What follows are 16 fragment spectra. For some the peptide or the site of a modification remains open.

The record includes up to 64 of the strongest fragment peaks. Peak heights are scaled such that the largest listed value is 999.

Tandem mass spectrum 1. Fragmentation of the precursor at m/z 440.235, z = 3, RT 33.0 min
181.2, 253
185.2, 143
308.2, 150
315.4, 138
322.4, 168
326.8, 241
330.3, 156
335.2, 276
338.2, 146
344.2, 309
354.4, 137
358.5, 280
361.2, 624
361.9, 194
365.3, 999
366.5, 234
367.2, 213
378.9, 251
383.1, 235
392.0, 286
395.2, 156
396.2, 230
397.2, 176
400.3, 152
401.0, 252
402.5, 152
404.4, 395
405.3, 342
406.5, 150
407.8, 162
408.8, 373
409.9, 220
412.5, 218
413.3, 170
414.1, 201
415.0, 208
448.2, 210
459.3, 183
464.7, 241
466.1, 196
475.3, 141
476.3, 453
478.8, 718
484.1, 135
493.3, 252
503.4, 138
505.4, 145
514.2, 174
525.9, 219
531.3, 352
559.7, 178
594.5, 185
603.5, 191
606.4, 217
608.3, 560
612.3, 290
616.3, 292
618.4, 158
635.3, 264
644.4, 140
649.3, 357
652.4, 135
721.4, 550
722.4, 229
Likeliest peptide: LLSVSSPSFSER[+10.0083]
Conf.: 0.75
Observed mass: 1317.683 Da
Peaks accounted for:
185.2	y1+
635.3	y5+
603.5	y11++
503.4	y9++ or b10++

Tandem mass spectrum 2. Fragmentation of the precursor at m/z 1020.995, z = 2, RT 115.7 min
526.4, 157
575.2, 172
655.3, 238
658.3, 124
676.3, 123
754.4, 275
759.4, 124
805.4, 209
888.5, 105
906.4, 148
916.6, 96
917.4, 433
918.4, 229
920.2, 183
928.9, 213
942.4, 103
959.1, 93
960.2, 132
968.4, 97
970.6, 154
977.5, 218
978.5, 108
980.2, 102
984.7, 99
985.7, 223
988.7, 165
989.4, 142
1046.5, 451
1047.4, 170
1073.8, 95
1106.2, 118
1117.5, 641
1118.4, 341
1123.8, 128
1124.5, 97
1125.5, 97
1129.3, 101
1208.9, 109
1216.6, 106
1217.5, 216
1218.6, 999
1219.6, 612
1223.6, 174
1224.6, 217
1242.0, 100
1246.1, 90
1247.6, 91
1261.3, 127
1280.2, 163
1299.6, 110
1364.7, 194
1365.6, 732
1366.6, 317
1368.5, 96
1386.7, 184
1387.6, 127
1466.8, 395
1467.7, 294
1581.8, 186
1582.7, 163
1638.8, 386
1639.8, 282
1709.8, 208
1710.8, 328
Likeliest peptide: LAM[+15.9949]AGDTFTAEYVEFEVK[+4.0251]
Conf.: 0.99
Intensity explained: 66% | Backbone bonds with an ion: 13 of 17 | Observed mass: 2039.975 Da | Stretches of unproven order: L1-A2, F15-K18
Peaks accounted for:
526.4	y4+
655.3	y5+
754.4	y6+
917.4	y7+
1046.5	y8+
1117.5	y9+
1218.6	y10+
1365.6	y11+
1466.8	y12+
1581.8	y13+
1638.8	y14+
1709.8	y15+
928.9	y16++
575.2	b6+
676.3	b7+
1124.5	b11+
1386.7	b13+
658.3	b7-H2O+
906.4	b9-H2O+
977.5	b10-H2O+
918.4	y7+ M+1
978.5	b10-H2O+ M+1
1047.4	y8+ M+1
1118.4	y9+ M+1
1219.6	y10+ M+1
1366.6	y11+ M+1
1387.6	b13+ M+1
1467.7	y12+ M+1
1582.7	y13+ M+1
1639.8	y14+ M+1

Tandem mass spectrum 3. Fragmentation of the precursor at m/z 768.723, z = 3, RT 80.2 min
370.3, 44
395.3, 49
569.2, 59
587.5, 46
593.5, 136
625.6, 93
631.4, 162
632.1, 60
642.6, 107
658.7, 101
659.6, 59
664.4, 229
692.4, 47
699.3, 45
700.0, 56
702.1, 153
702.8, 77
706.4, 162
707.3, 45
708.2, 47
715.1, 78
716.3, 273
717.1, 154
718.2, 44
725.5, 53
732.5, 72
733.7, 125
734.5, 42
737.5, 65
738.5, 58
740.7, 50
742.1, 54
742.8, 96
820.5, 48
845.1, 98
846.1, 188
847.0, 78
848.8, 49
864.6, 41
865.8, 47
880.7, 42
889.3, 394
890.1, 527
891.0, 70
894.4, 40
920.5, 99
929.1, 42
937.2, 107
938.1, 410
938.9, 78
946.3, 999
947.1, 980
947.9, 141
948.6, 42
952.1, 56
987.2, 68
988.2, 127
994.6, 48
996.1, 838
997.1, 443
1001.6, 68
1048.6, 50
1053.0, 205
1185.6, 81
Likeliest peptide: EAIVNSC[+57.0215]VFVHQTLHQANAR[+10.0083]
Conf.: 0.99
Intensity explained: 44% | Backbone bonds with an ion: 13 of 19 | Observed mass: 2303.147 Da | Stretches of unproven order: E1-A2, C7-V8, T13-L14, Q16-A17, N18-R20
Peaks accounted for:
370.3	y3+
569.2	y5+
706.4	y6+
920.5	y8+
1048.6	y9+
1185.6	y10+
642.6	y11++
716.3	y12++
846.1	y14++
889.3	y15++
946.3	y16++
631.4	y16+++
996.1	y17++
664.4	y17+++
1053.0	y18++
395.3	b4-H2O+
593.5	y10++ or y15+++
707.3	y6+ M+1

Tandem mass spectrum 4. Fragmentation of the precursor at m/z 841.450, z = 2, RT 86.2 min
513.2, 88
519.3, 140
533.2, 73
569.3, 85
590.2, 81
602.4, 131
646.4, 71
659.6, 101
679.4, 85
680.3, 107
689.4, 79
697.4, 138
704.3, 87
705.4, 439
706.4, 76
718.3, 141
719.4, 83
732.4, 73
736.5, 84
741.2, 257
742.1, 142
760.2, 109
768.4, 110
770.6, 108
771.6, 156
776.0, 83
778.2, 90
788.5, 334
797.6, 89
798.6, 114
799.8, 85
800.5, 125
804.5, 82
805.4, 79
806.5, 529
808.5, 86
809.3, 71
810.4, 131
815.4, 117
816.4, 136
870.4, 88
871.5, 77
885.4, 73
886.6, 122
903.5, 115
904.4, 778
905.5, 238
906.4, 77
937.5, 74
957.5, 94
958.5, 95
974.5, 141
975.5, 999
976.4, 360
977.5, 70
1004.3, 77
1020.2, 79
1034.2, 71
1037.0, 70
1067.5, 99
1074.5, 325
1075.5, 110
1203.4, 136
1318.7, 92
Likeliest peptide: SLYDEVAAQGEVVR[+10.0083]K[+8.0142]
Conf.: 0.99
Intensity explained: 48% | Backbone bonds with an ion: 8 of 14 | Observed mass: 1680.885 Da | Stretches of unproven order: S1-Y3, A8-Q9, V12-K15
Peaks accounted for:
519.3	y4+
705.4	y6+
904.4	y8+
975.5	y9+
1074.5	y10+
1203.4	y11+
602.4	y11++
1318.7	y12+
778.2	b7+
1034.2	b10+
815.4	y7-H2O+
816.4	y7-NH3+
957.5	y9-H2O+
732.4	y13-H2O++
590.2	b5-H2O+
689.4	b6-H2O+
760.2	b7-H2O+
706.4	y6+ M+1
905.5	y8+ M+1
976.4	y9+ M+1
1075.5	y10+ M+1

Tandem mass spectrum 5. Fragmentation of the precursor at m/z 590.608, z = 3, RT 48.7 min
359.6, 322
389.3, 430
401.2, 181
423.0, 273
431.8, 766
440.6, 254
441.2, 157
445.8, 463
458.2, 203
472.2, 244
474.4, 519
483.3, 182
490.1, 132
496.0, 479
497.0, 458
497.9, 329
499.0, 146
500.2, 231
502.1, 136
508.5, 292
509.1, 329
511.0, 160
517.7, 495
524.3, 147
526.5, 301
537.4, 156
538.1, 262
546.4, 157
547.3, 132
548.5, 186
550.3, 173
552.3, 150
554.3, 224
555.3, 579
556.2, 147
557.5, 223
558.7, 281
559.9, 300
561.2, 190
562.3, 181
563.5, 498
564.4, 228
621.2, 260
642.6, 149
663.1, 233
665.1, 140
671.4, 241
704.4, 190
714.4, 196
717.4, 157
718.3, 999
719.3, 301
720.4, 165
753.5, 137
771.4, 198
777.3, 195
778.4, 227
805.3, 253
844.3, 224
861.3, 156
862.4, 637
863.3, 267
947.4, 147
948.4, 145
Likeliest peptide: ENYHHNIGSPYC[+57.0215]LR[+10.0083]
Conf.: 0.55
Observed mass: 1768.802 Da
Peaks accounted for:
458.2	y3+
621.2	y4+
718.3	y5+
359.6	y5++
805.3	y6+
862.4	y7+
431.8	y7++
483.3	b8++
526.5	b9++
777.3	b6-H2O+
719.3	y5+ M+1
863.3	y7+ M+1

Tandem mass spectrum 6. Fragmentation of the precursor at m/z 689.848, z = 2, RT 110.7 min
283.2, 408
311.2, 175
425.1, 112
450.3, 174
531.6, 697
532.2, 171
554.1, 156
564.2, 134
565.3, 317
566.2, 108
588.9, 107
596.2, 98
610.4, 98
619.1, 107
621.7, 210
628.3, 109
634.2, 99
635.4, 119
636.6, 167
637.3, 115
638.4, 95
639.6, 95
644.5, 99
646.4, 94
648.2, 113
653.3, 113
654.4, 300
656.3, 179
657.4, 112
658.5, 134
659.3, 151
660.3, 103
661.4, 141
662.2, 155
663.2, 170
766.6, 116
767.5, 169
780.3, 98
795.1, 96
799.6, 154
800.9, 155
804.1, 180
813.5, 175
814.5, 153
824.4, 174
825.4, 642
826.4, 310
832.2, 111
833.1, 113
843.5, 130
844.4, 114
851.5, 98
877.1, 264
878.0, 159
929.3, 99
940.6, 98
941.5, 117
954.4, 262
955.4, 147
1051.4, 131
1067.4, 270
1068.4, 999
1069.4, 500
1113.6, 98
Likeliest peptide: YFNEFLDGELK[+4.0251]
Conf.: 0.98
Intensity explained: 37% | Backbone bonds with an ion: 5 of 10 | Observed mass: 1377.681 Da | Stretches of unproven order: Y1-F2, F5-L6, G8-K11
Peaks accounted for:
450.3	y4+
565.3	y5+
825.4	y7+
954.4	y8+
1068.4	y9+
311.2	b2+
425.1	b3+
554.1	b4+
929.3	b7+
283.2	a2+ or y5++
566.2	y5+ M+1
826.4	y7+ M+1
955.4	y8+ M+1
1069.4	y9+ M+1

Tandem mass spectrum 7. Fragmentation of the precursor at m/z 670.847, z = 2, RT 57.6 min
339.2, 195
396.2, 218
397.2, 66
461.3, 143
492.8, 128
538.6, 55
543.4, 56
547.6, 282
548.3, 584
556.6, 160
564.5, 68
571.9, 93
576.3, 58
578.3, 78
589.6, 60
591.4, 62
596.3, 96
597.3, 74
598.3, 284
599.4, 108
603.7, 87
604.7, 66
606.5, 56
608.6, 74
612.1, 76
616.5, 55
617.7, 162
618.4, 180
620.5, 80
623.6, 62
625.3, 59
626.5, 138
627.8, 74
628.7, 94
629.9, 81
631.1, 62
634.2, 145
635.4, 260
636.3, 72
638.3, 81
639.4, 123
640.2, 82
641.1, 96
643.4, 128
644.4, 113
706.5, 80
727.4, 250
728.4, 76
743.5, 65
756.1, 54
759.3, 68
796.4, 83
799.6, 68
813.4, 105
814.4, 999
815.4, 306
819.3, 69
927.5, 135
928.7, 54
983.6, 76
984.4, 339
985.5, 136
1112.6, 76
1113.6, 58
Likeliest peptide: EVQGISEHYLR[+10.0083]
Conf.: 0.99
Intensity explained: 44% | Backbone bonds with an ion: 7 of 10 | Observed mass: 1339.679 Da | Stretches of unproven order: E1-V2, Y9-R11
Peaks accounted for:
461.3	y3+
598.3	y4+
727.4	y5+
814.4	y6+
927.5	y7+
984.4	y8+
492.8	y8++
1112.6	y9+
796.4	y6-H2O+
339.2	b3-H2O+
396.2	b4-H2O+
596.3	b6-H2O+
599.4	y4+ M+1
728.4	y5+ M+1
815.4	y6+ M+1
928.7	y7+ M+1
985.5	y8+ M+1
1113.6	y9+ M+1

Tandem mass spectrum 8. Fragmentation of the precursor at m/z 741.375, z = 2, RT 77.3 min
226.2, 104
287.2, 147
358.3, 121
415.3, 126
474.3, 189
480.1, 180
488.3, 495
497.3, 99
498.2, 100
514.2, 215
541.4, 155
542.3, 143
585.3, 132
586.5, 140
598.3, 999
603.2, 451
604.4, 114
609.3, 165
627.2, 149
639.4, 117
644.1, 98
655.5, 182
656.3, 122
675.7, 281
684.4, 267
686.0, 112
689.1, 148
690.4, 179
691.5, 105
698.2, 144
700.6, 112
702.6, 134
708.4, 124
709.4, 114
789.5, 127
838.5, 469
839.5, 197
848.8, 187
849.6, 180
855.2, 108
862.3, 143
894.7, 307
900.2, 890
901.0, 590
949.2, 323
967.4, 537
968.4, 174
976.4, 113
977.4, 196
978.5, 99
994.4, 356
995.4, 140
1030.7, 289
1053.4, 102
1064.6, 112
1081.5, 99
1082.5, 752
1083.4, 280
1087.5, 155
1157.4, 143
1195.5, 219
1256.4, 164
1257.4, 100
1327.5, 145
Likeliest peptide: NGDLDEVK[+8.0142]DYVAK[+8.0142]
Conf.: 0.98
Intensity explained: 50% | Backbone bonds with an ion: 10 of 12 | Observed mass: 1480.735 Da | Stretches of unproven order: G2-D3, V7-K8
Peaks accounted for:
226.2	y2+
488.3	y4+
603.2	y5+
838.5	y7+
967.4	y8+
1082.5	y9+
1195.5	y10+
598.3	y10++
684.4	y12++
644.1	b6+
994.4	b9+
1157.4	b10+
1256.4	b11+
1327.5	b12+
585.3	y5-H2O+
627.2	b6-NH3+
862.3	b8-NH3+
976.4	b9-H2O+
977.4	b9-NH3+
604.4	y5+ M+1
839.5	y7+ M+1
968.4	y8+ M+1
978.5	b9-NH3+ M+1
995.4	b9+ M+1
1083.4	y9+ M+1
1257.4	b11+ M+1

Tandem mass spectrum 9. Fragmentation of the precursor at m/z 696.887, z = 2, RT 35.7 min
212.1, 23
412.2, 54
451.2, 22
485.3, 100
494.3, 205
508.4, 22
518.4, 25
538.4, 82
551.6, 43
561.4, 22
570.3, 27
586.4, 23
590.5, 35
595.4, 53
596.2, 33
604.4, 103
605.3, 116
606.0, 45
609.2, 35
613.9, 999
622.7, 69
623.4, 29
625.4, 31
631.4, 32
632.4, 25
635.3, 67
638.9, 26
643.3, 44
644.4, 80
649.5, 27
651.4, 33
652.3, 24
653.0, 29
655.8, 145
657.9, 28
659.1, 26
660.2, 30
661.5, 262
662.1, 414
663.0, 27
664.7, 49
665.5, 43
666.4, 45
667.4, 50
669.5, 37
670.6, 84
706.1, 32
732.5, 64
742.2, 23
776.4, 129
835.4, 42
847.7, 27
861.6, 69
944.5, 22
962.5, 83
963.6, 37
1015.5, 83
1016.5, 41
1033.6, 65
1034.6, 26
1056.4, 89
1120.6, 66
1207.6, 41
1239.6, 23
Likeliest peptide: ANSSATETINK[+8.0142]LK[+8.0142]
Conf.: 0.99
Intensity explained: 21% | Backbone bonds with an ion: 9 of 12 | Observed mass: 1391.759 Da | Stretches of unproven order: N10-K13
Peaks accounted for:
518.4	y4+
631.4	y5+
732.5	y6+
861.6	y7+
962.5	y8+
1033.6	y9+
1120.6	y10+
1207.6	y11+
604.4	y11++
661.5	y12++
944.5	y8-H2O+
643.3	b7-H2O+
644.4	b7-NH3+
963.6	y8+ M+1
1034.6	y9+ M+1

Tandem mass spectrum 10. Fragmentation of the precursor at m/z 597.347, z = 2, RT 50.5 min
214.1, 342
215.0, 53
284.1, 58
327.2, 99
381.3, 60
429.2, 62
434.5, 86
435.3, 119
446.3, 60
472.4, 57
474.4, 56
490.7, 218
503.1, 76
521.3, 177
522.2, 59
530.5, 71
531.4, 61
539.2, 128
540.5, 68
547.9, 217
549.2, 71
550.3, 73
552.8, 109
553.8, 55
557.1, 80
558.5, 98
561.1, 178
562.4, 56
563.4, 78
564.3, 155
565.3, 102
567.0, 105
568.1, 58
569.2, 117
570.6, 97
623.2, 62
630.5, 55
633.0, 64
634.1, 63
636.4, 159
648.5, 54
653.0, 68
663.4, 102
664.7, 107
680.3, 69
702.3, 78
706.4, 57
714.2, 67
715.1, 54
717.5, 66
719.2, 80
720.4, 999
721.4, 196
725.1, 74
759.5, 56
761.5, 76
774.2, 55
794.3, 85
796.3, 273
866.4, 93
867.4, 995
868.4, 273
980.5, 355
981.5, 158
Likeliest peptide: VNIFGVESGK[+8.0142]K[+8.0142]
Conf.: 0.99
Intensity explained: 55% | Backbone bonds with an ion: 7 of 10 | Observed mass: 1192.679 Da | Stretches of unproven order: S8-K11
Peaks accounted for:
435.3	y4+
564.3	y5+
663.4	y6+
720.4	y7+
867.4	y8+
434.5	y8++
980.5	y9+
490.7	y9++
547.9	y10++
214.1	b2+
327.2	b3+
474.4	b4+
630.5	b6+
759.5	b7+
702.3	y7-H2O+
446.3	a4+
721.4	y7+ M+1
868.4	y8+ M+1
981.5	y9+ M+1

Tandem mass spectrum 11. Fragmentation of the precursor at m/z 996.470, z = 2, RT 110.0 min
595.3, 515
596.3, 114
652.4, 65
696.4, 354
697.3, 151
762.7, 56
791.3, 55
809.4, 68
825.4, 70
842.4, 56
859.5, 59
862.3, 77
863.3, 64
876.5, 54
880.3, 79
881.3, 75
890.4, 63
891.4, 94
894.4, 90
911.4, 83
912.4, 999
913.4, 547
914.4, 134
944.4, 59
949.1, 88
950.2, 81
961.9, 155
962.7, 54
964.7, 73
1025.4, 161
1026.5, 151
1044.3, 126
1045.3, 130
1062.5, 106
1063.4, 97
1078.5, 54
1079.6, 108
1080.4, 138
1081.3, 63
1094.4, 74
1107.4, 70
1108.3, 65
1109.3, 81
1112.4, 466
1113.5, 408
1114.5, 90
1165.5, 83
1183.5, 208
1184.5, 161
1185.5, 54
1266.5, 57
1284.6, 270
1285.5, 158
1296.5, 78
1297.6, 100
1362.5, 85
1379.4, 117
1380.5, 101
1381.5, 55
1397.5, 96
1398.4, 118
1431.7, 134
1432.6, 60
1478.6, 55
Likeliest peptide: ADMDQFTASISETPVDVR[+10.0083]
Conf.: 0.99
Intensity explained: 65% | Backbone bonds with an ion: 9 of 17 | Observed mass: 1990.925 Da | Stretches of unproven order: A1-Q5, P14-R18
Peaks accounted for:
595.3	y5+
696.4	y6+
825.4	y7+
912.4	y8+
1025.4	y9+
1112.4	y10+
1183.5	y11+
1284.6	y12+
1431.7	y13+
809.4	b7+
880.3	b8+
1080.4	b10+
1296.5	b12+
1397.5	b13+
1165.5	y11-H2O+
1266.5	y12-H2O+
791.3	b7-H2O+
862.3	b8-H2O+
1062.5	b10-H2O+
894.4	y8-H2O+ or y16-H2O++
596.3	y5+ M+1
697.3	y6+ M+1
913.4	y8+ M+1
1081.3	b10+ M+1
1113.5	y10+ M+1
1184.5	y11+ M+1
1285.5	y12+ M+1
1432.6	y13+ M+1

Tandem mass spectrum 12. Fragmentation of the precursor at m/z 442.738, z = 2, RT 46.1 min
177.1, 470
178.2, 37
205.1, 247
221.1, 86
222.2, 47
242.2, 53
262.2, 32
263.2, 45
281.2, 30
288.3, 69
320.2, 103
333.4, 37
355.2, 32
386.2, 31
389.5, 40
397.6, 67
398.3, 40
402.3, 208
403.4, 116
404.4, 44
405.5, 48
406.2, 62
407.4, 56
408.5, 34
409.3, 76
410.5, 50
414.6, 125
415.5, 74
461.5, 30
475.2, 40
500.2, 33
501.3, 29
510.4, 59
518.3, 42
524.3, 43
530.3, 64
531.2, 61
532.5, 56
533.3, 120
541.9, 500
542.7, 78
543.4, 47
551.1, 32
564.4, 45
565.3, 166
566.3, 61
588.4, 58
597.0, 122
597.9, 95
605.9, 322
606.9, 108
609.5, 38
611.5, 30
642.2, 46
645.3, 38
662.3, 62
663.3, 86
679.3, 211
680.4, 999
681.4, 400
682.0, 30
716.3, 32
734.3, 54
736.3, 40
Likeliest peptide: GFDETLAK[+4.0251]
Conf.: 0.98
Intensity explained: 43% | Backbone bonds with an ion: 5 of 7 | Observed mass: 883.461 Da | Stretches of unproven order: E4-L6
Peaks accounted for:
222.2	y2+
565.3	y5+
680.4	y6+
414.6	y7++
205.1	b2+
320.2	b3+
663.3	b6+
734.3	b7+
645.3	b6-H2O+
716.3	b7-H2O+
177.1	a2+
566.3	y5+ M+1
681.4	y6+ M+1

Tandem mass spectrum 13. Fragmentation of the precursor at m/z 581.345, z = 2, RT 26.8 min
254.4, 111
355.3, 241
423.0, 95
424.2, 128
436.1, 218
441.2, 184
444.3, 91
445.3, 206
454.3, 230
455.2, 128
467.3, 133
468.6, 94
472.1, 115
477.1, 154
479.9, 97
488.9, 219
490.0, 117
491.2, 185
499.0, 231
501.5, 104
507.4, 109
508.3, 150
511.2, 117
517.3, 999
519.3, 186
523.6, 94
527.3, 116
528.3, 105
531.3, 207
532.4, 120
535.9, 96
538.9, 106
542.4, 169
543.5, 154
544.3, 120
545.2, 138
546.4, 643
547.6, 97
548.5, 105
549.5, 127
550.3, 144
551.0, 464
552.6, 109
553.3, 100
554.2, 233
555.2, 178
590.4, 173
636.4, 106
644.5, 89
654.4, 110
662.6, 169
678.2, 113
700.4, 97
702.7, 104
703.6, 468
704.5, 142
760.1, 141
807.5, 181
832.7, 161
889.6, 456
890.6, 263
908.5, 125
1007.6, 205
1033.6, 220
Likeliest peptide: GAGSGELK[+8.0142]VTVK[+8.0142]
Conf.: 0.99
Intensity explained: 41% | Backbone bonds with an ion: 10 of 11 | Observed mass: 1160.675 Da | Stretches of unproven order: G1-A2
Peaks accounted for:
355.3	y3+
454.3	y4+
590.4	y5+
703.6	y6+
832.7	y7+
889.6	y8+
445.3	y8++
488.9	y9++
1033.6	y10+
517.3	y10++
807.5	b9+
908.5	b10+
1007.6	b11+
441.2	b6-H2O+
554.2	b7-H2O+
704.5	y6+ M+1
890.6	y8+ M+1

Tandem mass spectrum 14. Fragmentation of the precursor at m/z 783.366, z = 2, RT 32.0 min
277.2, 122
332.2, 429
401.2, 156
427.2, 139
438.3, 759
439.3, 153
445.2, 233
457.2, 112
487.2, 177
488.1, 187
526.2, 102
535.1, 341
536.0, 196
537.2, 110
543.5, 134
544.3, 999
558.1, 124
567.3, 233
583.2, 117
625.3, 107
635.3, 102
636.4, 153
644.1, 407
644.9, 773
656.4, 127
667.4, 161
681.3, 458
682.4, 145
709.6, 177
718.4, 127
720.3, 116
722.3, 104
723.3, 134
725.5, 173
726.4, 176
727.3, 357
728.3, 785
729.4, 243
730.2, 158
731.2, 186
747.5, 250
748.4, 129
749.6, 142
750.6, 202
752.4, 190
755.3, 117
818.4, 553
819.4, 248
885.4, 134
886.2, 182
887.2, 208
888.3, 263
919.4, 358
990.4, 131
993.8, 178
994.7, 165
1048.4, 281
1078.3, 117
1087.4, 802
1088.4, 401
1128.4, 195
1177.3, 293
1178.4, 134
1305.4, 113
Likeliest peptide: FESDPATHNEPGVR[+10.0083]
Conf.: 0.99
Intensity explained: 38% | Backbone bonds with an ion: 8 of 13 | Observed mass: 1564.717 Da | Stretches of unproven order: F1-E2, S3-D4, P11-R14
Peaks accounted for:
438.3	y4+
567.3	y5+
681.3	y6+
818.4	y7+
919.4	y8+
990.4	y9+
1087.4	y10+
544.3	y10++
277.2	b2+
885.4	b8+
1128.4	b10+
558.1	b5-H2O+
720.3	a7+
439.3	y4+ M+1
682.4	y6+ M+1
819.4	y7+ M+1
1088.4	y10+ M+1

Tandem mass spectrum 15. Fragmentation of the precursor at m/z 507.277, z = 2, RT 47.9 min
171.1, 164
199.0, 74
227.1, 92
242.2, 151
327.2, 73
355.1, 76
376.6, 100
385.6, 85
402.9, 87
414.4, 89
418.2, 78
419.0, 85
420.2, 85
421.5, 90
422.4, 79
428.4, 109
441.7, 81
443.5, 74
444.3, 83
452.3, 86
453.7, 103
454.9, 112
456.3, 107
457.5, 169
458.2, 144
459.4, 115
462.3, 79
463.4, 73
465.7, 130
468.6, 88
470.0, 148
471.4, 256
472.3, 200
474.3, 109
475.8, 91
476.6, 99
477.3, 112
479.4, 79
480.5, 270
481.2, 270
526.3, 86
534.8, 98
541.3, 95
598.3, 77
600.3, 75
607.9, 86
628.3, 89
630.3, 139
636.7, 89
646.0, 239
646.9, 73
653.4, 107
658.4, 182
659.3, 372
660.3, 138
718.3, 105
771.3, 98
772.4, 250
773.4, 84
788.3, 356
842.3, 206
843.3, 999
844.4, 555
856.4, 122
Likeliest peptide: AVALDTYEK[+4.0251]
Conf.: 0.99
Intensity explained: 32% | Backbone bonds with an ion: 3 of 8 | Observed mass: 1012.539 Da | Stretches of unproven order: A1-V2, D5-K9
Peaks accounted for:
659.3	y5+
772.4	y6+
843.3	y7+
171.1	b2+
242.2	b3+
355.1	b4+
452.3	b5-H2O+
327.2	a4+
660.3	y5+ M+1
773.4	y6+ M+1
844.4	y7+ M+1

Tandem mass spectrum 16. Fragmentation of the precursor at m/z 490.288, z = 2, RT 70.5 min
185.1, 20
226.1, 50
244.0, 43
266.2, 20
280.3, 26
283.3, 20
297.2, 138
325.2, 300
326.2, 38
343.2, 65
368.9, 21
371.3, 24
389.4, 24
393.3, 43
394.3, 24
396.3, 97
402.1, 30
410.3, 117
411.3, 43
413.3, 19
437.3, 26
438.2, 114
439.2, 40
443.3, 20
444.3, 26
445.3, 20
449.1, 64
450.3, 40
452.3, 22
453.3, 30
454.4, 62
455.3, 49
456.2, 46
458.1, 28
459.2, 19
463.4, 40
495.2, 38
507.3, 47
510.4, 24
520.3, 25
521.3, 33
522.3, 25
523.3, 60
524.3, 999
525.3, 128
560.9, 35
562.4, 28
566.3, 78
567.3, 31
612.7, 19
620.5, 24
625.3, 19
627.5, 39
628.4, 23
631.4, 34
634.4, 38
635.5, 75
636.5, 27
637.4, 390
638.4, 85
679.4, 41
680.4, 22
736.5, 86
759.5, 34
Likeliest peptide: ENVLGALQK[+8.0142]
Conf.: 0.99
Intensity explained: 60% | Backbone bonds with an ion: 5 of 8 | Observed mass: 978.561 Da | Stretches of unproven order: E1-N2, G5-A6, Q8-K9
Peaks accounted for:
283.3	y2+
396.3	y3+
524.3	y5+
637.4	y6+
736.5	y7+
244.0	b2+
343.2	b3+
266.2	y2-NH3+
507.3	y5-NH3+
226.1	b2-H2O+
325.2	b3-H2O+
438.2	b4-H2O+
495.2	b5-H2O+
566.3	b6-H2O+
679.4	b7-H2O+
525.3	y5+ M+1
638.4	y6+ M+1

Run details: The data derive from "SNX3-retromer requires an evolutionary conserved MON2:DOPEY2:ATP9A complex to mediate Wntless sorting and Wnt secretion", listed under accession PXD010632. Organism: Homo sapiens. Conditions of this sample: strain: RPE-1; material: cell lysate; extract: GFP nanotrap immunoprecipitation; silac channels: GFP (light), GFP-SNX3 (medium), GFP-SNX12 (heavy). Proteins were proteolysed with trypsin. Fragment spectra were generated by CID and measured on LTQ Orbitrap Velos. Expect fragment mass errors of up to 0.5 m/z.